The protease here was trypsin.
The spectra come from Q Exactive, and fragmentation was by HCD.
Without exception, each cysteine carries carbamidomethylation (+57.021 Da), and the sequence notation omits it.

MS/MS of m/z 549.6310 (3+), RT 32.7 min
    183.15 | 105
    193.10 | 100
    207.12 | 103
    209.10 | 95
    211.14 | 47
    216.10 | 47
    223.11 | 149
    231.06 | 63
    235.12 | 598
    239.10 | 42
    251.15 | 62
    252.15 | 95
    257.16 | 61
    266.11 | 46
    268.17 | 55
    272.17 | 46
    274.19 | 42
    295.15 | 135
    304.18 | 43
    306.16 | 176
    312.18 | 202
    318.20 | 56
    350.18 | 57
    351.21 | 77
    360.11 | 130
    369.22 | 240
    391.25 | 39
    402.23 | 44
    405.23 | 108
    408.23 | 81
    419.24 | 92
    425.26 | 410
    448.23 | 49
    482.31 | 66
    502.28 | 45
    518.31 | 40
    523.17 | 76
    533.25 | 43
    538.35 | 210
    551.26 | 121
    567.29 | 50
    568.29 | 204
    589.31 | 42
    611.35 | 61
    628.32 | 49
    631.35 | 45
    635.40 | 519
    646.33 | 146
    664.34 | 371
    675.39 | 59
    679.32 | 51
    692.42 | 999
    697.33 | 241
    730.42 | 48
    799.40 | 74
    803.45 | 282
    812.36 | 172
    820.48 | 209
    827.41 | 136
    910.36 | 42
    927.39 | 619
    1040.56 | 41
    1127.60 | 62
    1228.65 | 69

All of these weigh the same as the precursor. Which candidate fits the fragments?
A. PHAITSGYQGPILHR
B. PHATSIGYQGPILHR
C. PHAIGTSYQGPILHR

PHAITSGYQGPILHR, candidate A. Number of matched b and y ions: 15 for A, 12 for B and 13 for C.

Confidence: 0.99
Matched peaks: 183.15 [internal PI-CO]; 207.12 [a2]; 209.10 [internal HA]; 211.14 [internal PI]; 235.12 [b2]; 251.15 [internal LH]; 268.17 [internal GPI]; 295.15 [y2-NH3]; 306.16 [b3]; 312.18 [y2]; 318.20 [y5(2+)]; 391.25 [a4]; 402.23 [y7-NH3(2+)]; 408.23 [y3-NH3]; 419.24 [b4]; 425.26 [y3]; 502.28 [b5-H2O]; 538.35 [y4]; 589.31 [b6-H2O]; 635.40 [y5]; 646.33 [b7-H2O]; 664.34 [b7]; 675.39 [y6-NH3]; 692.42 [y6]; 803.45 [y7-NH3]; 820.48 [y7]; 827.41 [b8]; 1040.56 [y9]; 1127.60 [y10]; 1228.65 [y11]